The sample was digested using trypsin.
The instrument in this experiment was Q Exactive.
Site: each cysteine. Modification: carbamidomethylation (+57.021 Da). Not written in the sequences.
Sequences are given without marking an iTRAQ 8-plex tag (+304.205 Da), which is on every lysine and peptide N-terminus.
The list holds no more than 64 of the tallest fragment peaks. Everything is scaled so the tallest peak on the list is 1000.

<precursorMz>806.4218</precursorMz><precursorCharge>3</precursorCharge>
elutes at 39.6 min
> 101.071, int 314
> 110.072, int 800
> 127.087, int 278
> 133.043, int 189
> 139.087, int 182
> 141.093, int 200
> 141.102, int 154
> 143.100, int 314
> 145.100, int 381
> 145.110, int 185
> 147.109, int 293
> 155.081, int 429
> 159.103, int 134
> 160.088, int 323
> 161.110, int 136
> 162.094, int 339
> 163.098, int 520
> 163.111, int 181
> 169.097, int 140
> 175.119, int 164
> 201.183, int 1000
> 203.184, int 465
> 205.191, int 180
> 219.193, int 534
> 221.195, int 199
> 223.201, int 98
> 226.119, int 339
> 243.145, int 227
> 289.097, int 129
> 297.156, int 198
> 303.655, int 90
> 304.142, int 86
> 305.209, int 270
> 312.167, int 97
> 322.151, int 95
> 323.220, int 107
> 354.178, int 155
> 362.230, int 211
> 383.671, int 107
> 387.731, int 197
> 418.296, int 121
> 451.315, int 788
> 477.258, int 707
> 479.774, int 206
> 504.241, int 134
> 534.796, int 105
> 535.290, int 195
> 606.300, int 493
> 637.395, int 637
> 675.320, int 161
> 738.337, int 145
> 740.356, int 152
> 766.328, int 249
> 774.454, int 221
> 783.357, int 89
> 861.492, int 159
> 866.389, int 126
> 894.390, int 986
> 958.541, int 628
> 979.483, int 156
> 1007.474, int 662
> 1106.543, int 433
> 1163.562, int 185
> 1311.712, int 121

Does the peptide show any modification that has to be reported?
None.

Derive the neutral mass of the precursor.
Using (m/z − 1.00728) × 3, the mass is 2416.244 Da.

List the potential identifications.
GDECQLVGPAQPSHWK [very high, 99%]

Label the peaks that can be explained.
imm. Q 101.071 | imm. H 110.072 | int(GP-CO) 127.087 | imm. C(cam) 133.043 | int(PA-CO) 141.102 | int(GP) 155.081 | int(PA) 169.097 | int(QP) 226.119 | int(CQ) 289.097 | int(PAQ) 297.156 | int(PSH-H2O) 304.142 | tag ion 305.209 | int(PSH) 322.151 | int(GPAQ) 354.178 | b1 362.230 | y3^2+ 387.731 | y1 451.315 | b2 477.258 | y5^2+ 479.774 | y6-H2O^2+ 534.796 | y6-NH3^2+ 535.290 | b3 606.300 | y2 637.395 | a4 738.337 | b4 766.328 | y3 774.454 | y4 861.492 | a5 866.389 | b5 894.390 | y5 958.541 | a6 979.483 | b6 1007.474 | b7 1106.543 | b8 1163.562 | y9 1311.712

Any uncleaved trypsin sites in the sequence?
No missed sites.